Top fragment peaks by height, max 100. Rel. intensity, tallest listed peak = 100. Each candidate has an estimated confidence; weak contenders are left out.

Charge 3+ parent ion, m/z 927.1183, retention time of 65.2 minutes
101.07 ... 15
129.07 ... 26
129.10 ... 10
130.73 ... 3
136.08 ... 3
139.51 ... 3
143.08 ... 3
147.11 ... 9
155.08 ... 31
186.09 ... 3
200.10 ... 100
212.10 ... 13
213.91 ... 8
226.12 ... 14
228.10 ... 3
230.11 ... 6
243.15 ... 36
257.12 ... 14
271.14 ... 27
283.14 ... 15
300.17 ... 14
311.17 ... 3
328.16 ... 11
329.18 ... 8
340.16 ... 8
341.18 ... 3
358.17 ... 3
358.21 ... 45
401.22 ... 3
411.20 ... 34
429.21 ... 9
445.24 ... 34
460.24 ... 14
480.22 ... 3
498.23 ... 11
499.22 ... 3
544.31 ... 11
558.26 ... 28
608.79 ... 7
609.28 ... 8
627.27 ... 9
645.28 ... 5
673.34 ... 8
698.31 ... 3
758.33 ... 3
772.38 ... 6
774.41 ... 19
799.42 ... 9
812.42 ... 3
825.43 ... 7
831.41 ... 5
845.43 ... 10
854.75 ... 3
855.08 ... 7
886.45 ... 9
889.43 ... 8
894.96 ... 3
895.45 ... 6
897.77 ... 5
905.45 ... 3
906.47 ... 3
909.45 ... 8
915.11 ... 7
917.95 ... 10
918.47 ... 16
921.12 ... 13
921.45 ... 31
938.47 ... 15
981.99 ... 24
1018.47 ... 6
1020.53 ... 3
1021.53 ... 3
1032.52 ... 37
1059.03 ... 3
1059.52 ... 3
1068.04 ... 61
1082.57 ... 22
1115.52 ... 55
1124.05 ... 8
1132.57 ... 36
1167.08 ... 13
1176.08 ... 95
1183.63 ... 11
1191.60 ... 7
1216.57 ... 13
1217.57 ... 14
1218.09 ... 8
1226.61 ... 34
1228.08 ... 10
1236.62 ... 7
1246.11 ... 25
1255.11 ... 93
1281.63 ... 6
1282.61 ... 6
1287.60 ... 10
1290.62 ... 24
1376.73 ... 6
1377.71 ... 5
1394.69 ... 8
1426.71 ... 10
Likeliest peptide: AGAAGTSEATSSVRVFATPEDTEVSPNK
Confidence in the match: 99%
Molecular formula: C116H187N33O46
Intensity explained: 76%
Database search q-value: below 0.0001
Precursor neutral mass: 2778.333 Da
Residues whose order the peaks leave open: A1-G2, R14-F16, T22-E23, P26-N27
Marked peaks: 101.07 (a2); 129.07 (b2); 129.10 (y1-H2O); 143.08 (internal AA); 147.11 (y1); 200.10 (b3); 212.10 (internal PN); 230.11 (internal AGT); 243.15 (y2-H2O); 257.12 (internal GAAG); 271.14 (b4); 300.17 (a5); 328.16 (b5); 341.18 (y3-NH3); 358.21 (y3); 401.22 (a6); 411.20 (b6-H2O); 429.21 (b6); 445.24 (y4); 498.23 (b7-H2O); 544.31 (y5); 558.26 (y10²⁺); 608.79 (y11²⁺); 627.27 (b8-H2O); 645.28 (b8); 698.31 (b9-H2O); 774.41 (y7); 845.43 (y15²⁺); 886.45 (y16-NH3²⁺); 889.43 (y8); 894.96 (y16²⁺); 921.12 (parent-H2O³⁺); 921.45 (parent-NH3³⁺); 938.47 (y17²⁺); 981.99 (y18²⁺); 1018.47 (y9); 1032.52 (y19²⁺); 1059.03 (y20-H2O²⁺); 1059.52 (y20-NH3²⁺); 1068.04 (y20²⁺); 1115.52 (y10); 1124.05 (y21-NH3²⁺); 1132.57 (y21²⁺); 1176.08 (y22²⁺); 1216.57 (y11); 1217.57 (y11 isotope); 1218.09 (y23-NH3²⁺); 1226.61 (y23²⁺); 1246.11 (y24-H2O²⁺); 1255.11 (y24²⁺); 1281.63 (y25-H2O²⁺); 1287.60 (y12); 1290.62 (y25²⁺)

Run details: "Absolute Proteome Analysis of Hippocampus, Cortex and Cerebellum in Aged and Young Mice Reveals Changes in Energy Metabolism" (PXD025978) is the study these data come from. The sample analysed here came from Mus musculus. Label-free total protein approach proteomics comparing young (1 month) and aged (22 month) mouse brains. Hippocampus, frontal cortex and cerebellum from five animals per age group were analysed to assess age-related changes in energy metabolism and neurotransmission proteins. The protein sample was treated with trypsin for digestion. MS/MS on Q Exactive HF, fragmentation by HCD.